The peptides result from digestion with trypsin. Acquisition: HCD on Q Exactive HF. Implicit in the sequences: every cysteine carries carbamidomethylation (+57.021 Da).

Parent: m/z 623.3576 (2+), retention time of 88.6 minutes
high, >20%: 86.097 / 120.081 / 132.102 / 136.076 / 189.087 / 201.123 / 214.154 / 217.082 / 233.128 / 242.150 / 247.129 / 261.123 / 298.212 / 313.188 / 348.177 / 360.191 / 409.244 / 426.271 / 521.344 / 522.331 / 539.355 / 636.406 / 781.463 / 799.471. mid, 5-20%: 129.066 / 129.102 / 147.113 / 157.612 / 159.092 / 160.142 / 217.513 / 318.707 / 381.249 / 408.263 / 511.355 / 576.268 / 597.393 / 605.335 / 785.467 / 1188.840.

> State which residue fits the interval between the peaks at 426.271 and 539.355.
A residue mass of 113.084, that of leucine or isoleucine (L/I), matches the observed gap of 113.084.

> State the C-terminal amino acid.
Leucine or isoleucine, i.e. L/I.

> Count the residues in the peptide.
Its length is 11 residues.

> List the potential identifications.
QIALLPYVTDL (near certain)

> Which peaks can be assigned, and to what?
{"immonium L/I": 86.097, "internal TD": 217.082, "b4+": 426.271, "immonium Y": 136.076, "y2+": 247.129, "b5+": 539.355, "internal PY": 261.123, "y1+": 132.102, "b4-NH3+": 409.244, "internal VT": 201.123, "internal PYV": 360.191, "b3+": 313.188, "b2+": 242.150, "b7+": 799.471, "b6+": 636.406, "internal PY-CO": 233.128, "b5-H2O+": 521.344, "a2+": 214.154, "internal IAL": 298.212, "internal TD-CO": 189.087, "b7-H2O+": 781.463, "b5-NH3+": 522.331, "y3+": 348.177, "internal PYVTD": 576.268, "b4-H2O+": 408.263}

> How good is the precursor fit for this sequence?
m/z (calc) = 623.3581; error = -0.8 ppm.

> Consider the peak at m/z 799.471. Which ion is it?
The m/z 799.471 peak is b7+, meaning the first 7 residues (QIALLPY), charge 1+.

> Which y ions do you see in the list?
y1, y2 and y3.

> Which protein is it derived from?
Small ribosomal subunit protein bS18 (rpsR, D8DYP2), residues 78 to 88.